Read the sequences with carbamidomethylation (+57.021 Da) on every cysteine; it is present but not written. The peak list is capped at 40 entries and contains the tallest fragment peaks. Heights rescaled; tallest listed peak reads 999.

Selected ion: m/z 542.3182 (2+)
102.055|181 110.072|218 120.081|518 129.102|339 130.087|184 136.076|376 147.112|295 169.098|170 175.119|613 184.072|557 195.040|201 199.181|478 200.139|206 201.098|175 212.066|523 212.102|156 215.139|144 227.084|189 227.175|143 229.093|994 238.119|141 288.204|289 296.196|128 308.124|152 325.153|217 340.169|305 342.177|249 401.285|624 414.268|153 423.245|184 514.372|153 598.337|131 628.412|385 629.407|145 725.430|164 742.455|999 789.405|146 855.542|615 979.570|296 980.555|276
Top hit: NNLNNILLR - 99%
Chemical formula: C46H82N16O14
Precursor error: +2.0 ppm
Intensity explained: 53%
Order not fixed by the main ion series: none
Fragment assignments:
| m/z | ion |
|---|---|
| 175.119 | y1+ |
| 199.181 | int IL-CO |
| 201.098 | a2+ |
| 212.066 | b2-NH3+ |
| 227.175 | int IL |
| 229.093 | b2+ |
| 288.204 | y2+ |
| 325.153 | b3-NH3+ |
| 342.177 | b3+ |
| 401.285 | y3+ |
| 514.372 | y4+ |
| 628.412 | y5+ |
| 725.430 | y6-NH3+ |
| 742.455 | y6+ |
| 855.542 | y7+ |

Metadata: Enzymatic digestion was performed using trypsin. Acquisition details: instrument Q Exactive HF, fragmentation HCD.